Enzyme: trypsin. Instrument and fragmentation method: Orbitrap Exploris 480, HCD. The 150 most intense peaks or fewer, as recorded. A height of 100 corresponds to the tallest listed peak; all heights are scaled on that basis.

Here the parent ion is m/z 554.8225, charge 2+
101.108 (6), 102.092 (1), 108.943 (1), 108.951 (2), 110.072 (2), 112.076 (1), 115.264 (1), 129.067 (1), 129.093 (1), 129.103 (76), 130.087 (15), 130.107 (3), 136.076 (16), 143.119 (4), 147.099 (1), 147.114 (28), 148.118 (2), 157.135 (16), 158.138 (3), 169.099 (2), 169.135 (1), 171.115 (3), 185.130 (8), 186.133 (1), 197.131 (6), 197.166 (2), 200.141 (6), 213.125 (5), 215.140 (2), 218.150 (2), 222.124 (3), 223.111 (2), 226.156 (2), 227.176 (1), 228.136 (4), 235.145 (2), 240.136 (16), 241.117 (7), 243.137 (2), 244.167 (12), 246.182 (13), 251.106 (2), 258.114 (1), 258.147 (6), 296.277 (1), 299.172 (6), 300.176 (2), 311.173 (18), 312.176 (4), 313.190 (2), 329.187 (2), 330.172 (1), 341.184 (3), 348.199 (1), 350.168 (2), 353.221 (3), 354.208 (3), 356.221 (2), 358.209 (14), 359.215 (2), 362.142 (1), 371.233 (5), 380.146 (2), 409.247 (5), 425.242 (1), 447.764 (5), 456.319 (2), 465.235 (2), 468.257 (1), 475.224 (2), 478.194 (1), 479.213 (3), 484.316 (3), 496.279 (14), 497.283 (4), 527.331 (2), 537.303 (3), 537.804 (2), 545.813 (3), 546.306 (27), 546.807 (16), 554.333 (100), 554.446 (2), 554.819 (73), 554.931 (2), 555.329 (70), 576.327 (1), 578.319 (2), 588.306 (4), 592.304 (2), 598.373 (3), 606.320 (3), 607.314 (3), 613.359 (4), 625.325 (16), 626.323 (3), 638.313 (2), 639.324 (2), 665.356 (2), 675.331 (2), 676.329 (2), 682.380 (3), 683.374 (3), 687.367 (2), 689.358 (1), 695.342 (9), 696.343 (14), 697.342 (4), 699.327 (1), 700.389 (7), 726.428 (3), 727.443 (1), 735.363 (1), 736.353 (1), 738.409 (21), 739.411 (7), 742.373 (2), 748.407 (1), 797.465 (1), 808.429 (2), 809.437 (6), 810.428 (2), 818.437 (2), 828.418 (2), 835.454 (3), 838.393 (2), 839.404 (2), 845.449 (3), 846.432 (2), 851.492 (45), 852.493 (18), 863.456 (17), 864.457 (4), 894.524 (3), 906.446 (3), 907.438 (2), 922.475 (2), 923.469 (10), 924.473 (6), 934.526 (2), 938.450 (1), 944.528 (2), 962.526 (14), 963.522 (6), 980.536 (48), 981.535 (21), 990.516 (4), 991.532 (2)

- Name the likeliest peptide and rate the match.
  KELLESYVK (confident)

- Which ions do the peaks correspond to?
  129.103 → y1-H2O+
554.819 → precursor++
980.536 → y8+
851.492 → y7+
147.114 → y1+
546.306 → precursor-NH3++
738.409 → y6+
981.535 → y8+ isotope
852.493 → y7+ isotope
863.456 → b7+
136.076 → imm(Y)
546.807 → precursor-NH3++ isotope
625.325 → y5+
240.136 → b2-H2O+
130.087 → y1-NH3+
962.526 → b8+
496.279 → y4+
246.182 → y2+
739.411 → y6+ isotope
700.389 → b6+
241.117 → b2-NH3+
963.522 → b8+ isotope
101.108 → a1+
258.147 → b2+
409.247 → y3+
371.233 → b3+
864.457 → b7+ isotope
613.359 → b5+
497.283 → y4+ isotope
607.314 → y5-H2O+
626.323 → y5+ isotope
353.221 → b3-H2O+
354.208 → b3-NH3+
682.380 → b6-H2O+
484.316 → b4+
845.449 → b7-H2O+
130.107 → y1-H2O+ isotope
545.813 → precursor-H2O++
479.213 → int. ESYV
243.137 → int. EL
380.146 → int. ESY
846.432 → b7-NH3+
356.221 → int. ELL
456.319 → a4+
223.111 → int. SY-CO
934.526 → a8+
251.106 → int. SY
148.118 → y1+ isotope
215.140 → int. EL-CO
227.176 → int. LL

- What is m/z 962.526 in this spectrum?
  m/z 962.526 is assigned as b8+, that is, the first 8 residues (KELLESYV), charge 1+.

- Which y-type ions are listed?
  y1, y2, y3, y4, y5, y6, y7 and y8.